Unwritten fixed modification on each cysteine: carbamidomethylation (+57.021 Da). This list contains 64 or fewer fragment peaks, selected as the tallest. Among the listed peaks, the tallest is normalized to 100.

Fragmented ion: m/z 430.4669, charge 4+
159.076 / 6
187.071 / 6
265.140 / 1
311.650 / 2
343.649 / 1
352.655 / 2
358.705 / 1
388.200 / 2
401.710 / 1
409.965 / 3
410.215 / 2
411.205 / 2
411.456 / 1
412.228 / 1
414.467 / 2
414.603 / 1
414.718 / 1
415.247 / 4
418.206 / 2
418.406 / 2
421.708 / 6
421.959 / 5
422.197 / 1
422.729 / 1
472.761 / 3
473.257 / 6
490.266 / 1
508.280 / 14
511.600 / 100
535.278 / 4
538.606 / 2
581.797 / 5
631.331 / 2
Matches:
#1 DADRVM(+15.99)ADLGLNERK [near certain, 99%]
Precursor mass error: -1.9 ppm | Share of listed intensity explained: 83% | Bond coverage: 9 of 14
Peak annotations: y13^3+ = 511.600, y9^2+ = 508.280, a2 = 159.076, b2 = 187.071, y12^3+ = 473.257, y10^2+ = 581.797, y7^2+ = 415.247, y14^3+ = 535.278, y8^2+ = 472.761, b6^2+ = 352.655, y10^3+ = 388.200, prec-CH4SO^4+ = 414.467, y11^2+ = 631.331, y6^2+ = 358.705, y14^4+ = 401.710, prec-CH4SO^4+ M+1 = 414.718, b6-H2O^2+ = 343.649, y4-NH3^2+ = 265.140

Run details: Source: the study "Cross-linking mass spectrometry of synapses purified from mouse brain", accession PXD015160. Origin (species): Mus musculus. Conditions of this sample: material: hippocampal synaptosomes; treatment: DSSO cross-linking. Digested with trypsin. Note that the data were acquired on LTQ Orbitrap with CID fragmentation.